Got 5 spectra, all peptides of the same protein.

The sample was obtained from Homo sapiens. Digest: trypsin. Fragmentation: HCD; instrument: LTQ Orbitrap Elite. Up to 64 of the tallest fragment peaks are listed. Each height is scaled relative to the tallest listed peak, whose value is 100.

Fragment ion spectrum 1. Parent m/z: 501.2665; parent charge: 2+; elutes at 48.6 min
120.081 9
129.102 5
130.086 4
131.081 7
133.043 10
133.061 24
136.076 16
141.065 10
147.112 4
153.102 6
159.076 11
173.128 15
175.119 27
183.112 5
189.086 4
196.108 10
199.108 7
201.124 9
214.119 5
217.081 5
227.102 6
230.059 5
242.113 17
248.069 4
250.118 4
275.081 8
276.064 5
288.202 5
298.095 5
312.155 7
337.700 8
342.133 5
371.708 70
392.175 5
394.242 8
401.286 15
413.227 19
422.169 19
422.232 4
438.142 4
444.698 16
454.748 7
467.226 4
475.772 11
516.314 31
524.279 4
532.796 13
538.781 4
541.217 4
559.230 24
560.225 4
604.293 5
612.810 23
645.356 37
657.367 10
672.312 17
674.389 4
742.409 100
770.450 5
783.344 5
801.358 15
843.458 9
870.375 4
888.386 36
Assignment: GTTPEDILR (confidence 99%)
Ion assignments: 131.08 -> a2; 141.07 -> b2-H2O; 159.08 -> b2; 175.12 -> y1; 199.11 -> TP internal; 227.10 -> PE internal; 242.11 -> b3-H2O; 288.20 -> y2; 371.71 -> y6²⁺; 401.29 -> y3; 413.23 -> y7-H2O²⁺; 422.23 -> y7²⁺; 516.31 -> y4; 645.36 -> y5; 742.41 -> y6; 843.46 -> y7

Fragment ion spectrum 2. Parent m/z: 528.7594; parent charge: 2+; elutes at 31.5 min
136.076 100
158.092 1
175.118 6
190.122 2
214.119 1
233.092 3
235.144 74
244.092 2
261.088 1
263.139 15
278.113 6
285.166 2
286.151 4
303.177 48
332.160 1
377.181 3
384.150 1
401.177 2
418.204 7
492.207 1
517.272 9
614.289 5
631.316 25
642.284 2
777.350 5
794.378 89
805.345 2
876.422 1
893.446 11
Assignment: YVYNVDQR (confidence 99%)
Ion assignments: 136.08 -> immonium Y; 158.09 -> y1-NH3; 175.12 -> y1; 214.12 -> NV internal; 235.14 -> a2; 244.09 -> DQ internal; 263.14 -> b2; 278.11 -> YN internal; 285.17 -> y2-H2O; 286.15 -> y2-NH3; 303.18 -> y2; 377.18 -> VYN internal; 401.18 -> y3-NH3; 418.20 -> y3; 492.21 -> YNVD internal; 517.27 -> y4; 614.29 -> y5-NH3; 631.32 -> y5; 777.35 -> y6-NH3; 794.38 -> y6; 876.42 -> y7-NH3; 893.45 -> y7

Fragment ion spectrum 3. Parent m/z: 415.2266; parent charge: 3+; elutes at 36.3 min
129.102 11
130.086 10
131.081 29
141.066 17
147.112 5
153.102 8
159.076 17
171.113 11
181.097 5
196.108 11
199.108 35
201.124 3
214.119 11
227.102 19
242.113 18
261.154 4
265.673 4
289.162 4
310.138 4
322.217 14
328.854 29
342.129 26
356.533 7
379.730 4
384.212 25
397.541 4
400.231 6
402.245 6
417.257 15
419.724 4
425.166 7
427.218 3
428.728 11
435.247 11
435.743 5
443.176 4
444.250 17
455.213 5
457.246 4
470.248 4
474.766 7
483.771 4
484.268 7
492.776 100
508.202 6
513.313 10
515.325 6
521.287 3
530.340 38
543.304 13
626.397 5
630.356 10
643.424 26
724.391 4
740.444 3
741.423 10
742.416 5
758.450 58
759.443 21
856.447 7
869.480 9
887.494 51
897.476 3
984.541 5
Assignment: GTTPEDILRNK (confidence 99%)
Ion assignments: 129.10 -> y1-H2O; 130.09 -> y1-NH3; 131.08 -> y2²⁺; 141.07 -> b2-H2O; 147.11 -> y1; 159.08 -> b2; 171.11 -> TP-CO internal; 181.10 -> TP-H2O internal; 199.11 -> TP internal; 227.10 -> PE internal; 242.11 -> b3-H2O; 261.15 -> y2; 265.67 -> y4²⁺; 322.22 -> y5²⁺; 328.85 -> y8³⁺; 342.13 -> PED internal; 379.73 -> y6²⁺; 400.23 -> y3-NH3; 417.26 -> y3; 435.25 -> y7-H2O²⁺; 443.18 -> TPED internal; 444.25 -> y7²⁺; 455.21 -> PEDI internal; 483.77 -> y8-H2O²⁺; 484.27 -> y8-NH3²⁺; 492.78 -> y8²⁺; 513.31 -> y4-NH3; 530.34 -> y4; 543.30 -> y9²⁺; 626.40 -> y5-NH3; 643.42 -> y5; 740.44 -> y6-H2O; 741.42 -> y6-NH3; 758.45 -> y6; 869.48 -> y7-H2O; 887.49 -> y7; 984.54 -> y8

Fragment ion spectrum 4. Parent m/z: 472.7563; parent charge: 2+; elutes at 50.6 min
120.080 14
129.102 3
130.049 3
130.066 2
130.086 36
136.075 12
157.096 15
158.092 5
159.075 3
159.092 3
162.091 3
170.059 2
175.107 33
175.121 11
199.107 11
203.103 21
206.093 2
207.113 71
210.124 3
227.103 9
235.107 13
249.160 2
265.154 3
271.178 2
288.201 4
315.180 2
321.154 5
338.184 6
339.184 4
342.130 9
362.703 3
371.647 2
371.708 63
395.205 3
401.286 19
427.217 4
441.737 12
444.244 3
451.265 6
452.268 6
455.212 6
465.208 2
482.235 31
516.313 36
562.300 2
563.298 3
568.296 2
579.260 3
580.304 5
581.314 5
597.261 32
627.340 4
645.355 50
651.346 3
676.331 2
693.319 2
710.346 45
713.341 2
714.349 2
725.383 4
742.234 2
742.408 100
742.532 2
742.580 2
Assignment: TTPEDILR (confidence 99%)
Ion assignments: 158.09 -> y1-NH3; 175.11 -> a2; 175.12 -> y1; 199.11 -> TP internal; 203.10 -> b2; 227.10 -> PE internal; 271.18 -> y2-NH3; 288.20 -> y2; 342.13 -> PED internal; 362.70 -> y6-H2O²⁺; 371.71 -> y6²⁺; 401.29 -> y3; 455.21 -> PEDI internal; 516.31 -> y4; 568.30 -> PEDIL internal; 627.34 -> y5-H2O; 645.36 -> y5; 725.38 -> y6-NH3; 742.41 -> y6

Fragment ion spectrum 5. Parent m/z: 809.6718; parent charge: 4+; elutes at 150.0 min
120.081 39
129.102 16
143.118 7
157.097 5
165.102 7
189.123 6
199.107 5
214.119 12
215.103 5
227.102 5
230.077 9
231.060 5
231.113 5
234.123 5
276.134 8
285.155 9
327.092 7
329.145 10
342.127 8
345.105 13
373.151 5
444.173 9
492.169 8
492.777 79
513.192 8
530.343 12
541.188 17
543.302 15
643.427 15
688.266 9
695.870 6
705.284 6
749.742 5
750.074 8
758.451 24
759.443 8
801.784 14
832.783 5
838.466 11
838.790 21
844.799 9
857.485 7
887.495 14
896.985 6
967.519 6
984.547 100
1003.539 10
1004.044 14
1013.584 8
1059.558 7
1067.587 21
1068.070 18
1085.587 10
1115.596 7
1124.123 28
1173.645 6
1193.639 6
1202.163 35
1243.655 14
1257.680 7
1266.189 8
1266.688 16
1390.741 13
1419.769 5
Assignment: GGVN(deam)DNFQGVLQNVRFVFGTTPEDILRNK (confidence 90%)
Ion assignments: 120.08 -> immonium F; 129.10 -> y1-H2O; 157.10 -> GV internal; 199.11 -> TP internal; 214.12 -> b3; 215.10 -> VN(deam) internal; 227.10 -> PE internal; 230.08 -> DN internal; 231.06 -> N(deam)D internal; 276.13 -> FQ internal; 285.16 -> QGV internal; 329.15 -> b4; 342.13 -> PED internal; 345.11 -> N(deam)DN internal; 444.17 -> b5; 492.17 -> N(deam)DNF internal; 492.78 -> y8²⁺; 530.34 -> y4; 541.19 -> b6-NH3; 543.30 -> y9²⁺; 643.43 -> y5; 688.27 -> b7-NH3; 695.87 -> y12²⁺; 705.28 -> b7; 749.74 -> y19³⁺; 750.07 -> y19³⁺ 13C; 758.45 -> y6; 801.78 -> y21³⁺; 887.50 -> y7; 896.99 -> y15²⁺; 967.52 -> y8-NH3; 984.55 -> y8; 1003.54 -> y17²⁺; 1004.04 -> y17²⁺ 13C; 1067.59 -> y18²⁺; 1085.59 -> y9; 1115.60 -> y19-NH3²⁺; 1124.12 -> y19²⁺; 1173.65 -> y20²⁺; 1193.64 -> y21-NH3²⁺; 1202.16 -> y21²⁺; 1243.66 -> y11; 1257.68 -> y22-NH3²⁺; 1266.19 -> y22²⁺; 1266.69 -> y22²⁺ 13C; 1390.74 -> y12

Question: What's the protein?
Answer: Thrombospondin-1 (THBS1, P07996).

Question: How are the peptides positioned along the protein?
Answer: GGVNDNFQGVLQNVRFVFGTTPEDILRNK (202-230), GTTPEDILR (220-228), GTTPEDILRNK (220-230), TTPEDILR (221-228), YVYNVDQR (815-822).

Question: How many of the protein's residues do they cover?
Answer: 3% (37 of 1170 residues).